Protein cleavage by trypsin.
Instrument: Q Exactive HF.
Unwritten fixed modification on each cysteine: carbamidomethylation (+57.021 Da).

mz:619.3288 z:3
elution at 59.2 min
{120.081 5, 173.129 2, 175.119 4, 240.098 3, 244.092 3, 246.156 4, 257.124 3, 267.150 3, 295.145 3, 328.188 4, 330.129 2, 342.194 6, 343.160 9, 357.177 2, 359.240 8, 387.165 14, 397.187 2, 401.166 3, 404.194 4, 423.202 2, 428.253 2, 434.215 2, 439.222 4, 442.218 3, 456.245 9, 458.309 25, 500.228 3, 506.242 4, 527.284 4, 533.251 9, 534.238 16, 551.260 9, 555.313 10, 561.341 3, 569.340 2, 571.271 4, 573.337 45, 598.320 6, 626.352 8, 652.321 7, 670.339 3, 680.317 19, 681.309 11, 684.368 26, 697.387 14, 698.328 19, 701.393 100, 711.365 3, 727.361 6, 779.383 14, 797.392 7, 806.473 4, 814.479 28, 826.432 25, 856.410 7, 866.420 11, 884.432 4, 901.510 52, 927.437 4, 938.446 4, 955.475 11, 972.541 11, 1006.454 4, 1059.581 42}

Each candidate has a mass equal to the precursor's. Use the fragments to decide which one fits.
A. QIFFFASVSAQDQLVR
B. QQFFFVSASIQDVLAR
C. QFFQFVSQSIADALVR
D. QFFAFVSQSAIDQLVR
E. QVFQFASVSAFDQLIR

B. Matched b and y ions by option: 1 for A, 17 for B, 10 for C, 5 for D and 1 for E.

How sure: confident
Ions assigned: 175.119 is y1, 246.156 is y2, 359.240 is y3, 458.309 is y4, 573.337 is y5, 701.393 is y6, 814.479 is y7, 901.510 is y8, 972.541 is y9, 1059.581 is y10, 257.124 is b2, 404.194 is b3, 551.260 is b4, 698.328 is b5, 797.392 is b6, 884.432 is b7, 955.475 is b8, 684.368 is y6-NH3, 342.194 is y6-H2O 2+, 240.098 is b2-NH3, 387.165 is b3-NH3, 533.251 is b4-H2O, 534.238 is b4-NH3, 680.317 is b5-H2O, 681.309 is b5-NH3, 779.383 is b6-H2O, 866.420 is b7-H2O, 938.446 is b8-NH3, 670.339 is a5, 244.092 is int. QD, 267.150 is int. FF-CO, 295.145 is int. FF, 328.188 is int. DVL, 343.160 is int. QDV, 357.177 is int. IQD, 423.202 is int. QFF, 456.245 is int. IQDV, 120.081 is F immonium